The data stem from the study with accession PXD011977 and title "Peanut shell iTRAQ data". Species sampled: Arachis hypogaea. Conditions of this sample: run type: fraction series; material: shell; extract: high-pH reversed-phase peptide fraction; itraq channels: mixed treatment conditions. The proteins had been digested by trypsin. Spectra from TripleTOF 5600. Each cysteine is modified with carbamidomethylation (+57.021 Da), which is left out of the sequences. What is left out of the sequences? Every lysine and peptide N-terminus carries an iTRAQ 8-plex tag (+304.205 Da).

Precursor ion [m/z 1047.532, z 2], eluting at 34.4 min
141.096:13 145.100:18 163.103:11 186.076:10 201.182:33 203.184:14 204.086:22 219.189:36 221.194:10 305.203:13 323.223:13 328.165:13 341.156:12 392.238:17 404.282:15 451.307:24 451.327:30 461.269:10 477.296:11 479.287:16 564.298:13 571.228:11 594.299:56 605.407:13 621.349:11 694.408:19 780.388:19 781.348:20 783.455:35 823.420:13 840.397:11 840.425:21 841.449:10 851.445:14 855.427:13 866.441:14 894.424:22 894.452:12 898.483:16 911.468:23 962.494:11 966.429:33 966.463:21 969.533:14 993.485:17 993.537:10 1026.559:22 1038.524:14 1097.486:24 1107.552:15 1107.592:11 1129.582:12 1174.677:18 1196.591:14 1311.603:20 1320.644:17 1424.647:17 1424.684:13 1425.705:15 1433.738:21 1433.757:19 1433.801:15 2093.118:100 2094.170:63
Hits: {"SSDWADMVDGFQK": "90%"}
Modified residues: only the fixed ones
Chemical formula: C78[13C]14H140N22[15N]2O29S
Intensity explained: 21%
Bonds covered: 8 of 12
Observed mass: 2093.049 Da
Fragment matches: 392.238 b1, 451.327 y1, 461.269 b2-H2O, 594.299 b3, 780.388 b4, 783.455 y4, 898.483 y5, 966.463 b6, 1038.524 parent-H2O^2, 1097.486 b7, 1311.603 b9